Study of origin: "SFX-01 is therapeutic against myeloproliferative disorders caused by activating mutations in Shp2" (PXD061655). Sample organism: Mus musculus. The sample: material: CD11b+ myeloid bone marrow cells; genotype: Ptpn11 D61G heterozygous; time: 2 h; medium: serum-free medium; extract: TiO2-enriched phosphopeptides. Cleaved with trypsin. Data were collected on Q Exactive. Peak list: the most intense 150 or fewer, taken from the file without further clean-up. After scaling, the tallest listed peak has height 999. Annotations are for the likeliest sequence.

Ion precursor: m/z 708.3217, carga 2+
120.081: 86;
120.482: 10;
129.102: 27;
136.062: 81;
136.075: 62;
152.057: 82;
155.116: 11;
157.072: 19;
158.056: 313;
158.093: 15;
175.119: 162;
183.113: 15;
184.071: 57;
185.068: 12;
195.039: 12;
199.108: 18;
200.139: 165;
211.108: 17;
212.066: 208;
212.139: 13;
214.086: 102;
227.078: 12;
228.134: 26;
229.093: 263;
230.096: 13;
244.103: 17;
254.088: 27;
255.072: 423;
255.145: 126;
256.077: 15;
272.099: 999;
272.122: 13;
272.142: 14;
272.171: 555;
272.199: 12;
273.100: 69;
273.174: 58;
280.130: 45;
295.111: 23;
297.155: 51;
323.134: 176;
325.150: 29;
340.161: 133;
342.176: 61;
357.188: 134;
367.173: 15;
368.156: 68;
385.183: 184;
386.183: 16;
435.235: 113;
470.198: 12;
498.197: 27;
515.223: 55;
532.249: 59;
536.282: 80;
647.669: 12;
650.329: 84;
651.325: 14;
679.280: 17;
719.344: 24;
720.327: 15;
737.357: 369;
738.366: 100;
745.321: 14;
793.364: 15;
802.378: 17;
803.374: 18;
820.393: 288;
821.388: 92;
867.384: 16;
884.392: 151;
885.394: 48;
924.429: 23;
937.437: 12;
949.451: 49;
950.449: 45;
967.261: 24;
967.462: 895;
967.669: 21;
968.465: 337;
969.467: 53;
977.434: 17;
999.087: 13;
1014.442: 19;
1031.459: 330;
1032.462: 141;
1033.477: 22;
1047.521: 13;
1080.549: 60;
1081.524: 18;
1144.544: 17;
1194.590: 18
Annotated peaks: 120.081 [imm. F]; 136.075 [imm. Y]; 158.056 [b1]; 158.093 [y1-NH3]; 175.119 [y1]; 200.139 [internal NI-CO]; 228.134 [internal NI]; 244.103 [a2]; 254.088 [b2-H2O]; 255.072 [b2-NH3]; 255.145 [y2-NH3]; 256.077 [b2-NH3 isotope]; 272.099 [b2]; 272.171 [y2]; 273.174 [y2 isotope]; 295.111 [internal FM[+15.9949]]; 357.188 [a3]; 367.173 [b3-H2O]; 368.156 [b3-NH3]; 385.183 [b3]; 386.183 [b3 isotope]; 435.235 [y3]; 515.223 [b4-NH3]; 532.249 [b4]; 536.282 [y4]; 650.329 [y5]; 679.280 [b5]; 719.344 [y6-H2O]; 720.327 [y6-NH3]; 737.357 [y6]; 738.366 [y6 isotope]; 820.393 [y7-CH4SO]; 884.392 [y7]; 885.394 [y7 isotope]; 967.462 [y8-CH4SO]; 968.465 [y8-CH4SO isotope]; 969.467 [y8-CH4SO 2nd isotope]; 1014.442 [y8-NH3]; 1031.459 [y8]; 1032.462 [y8 isotope]; 1080.549 [y9-CH4SO]; 1144.544 [y9]; 1194.590 [y10-CH4SO]
Plausible peptides:
* [+43.0058]-NNIFM[+15.9949]SNTYPR: 0.80
* none of these: 0.20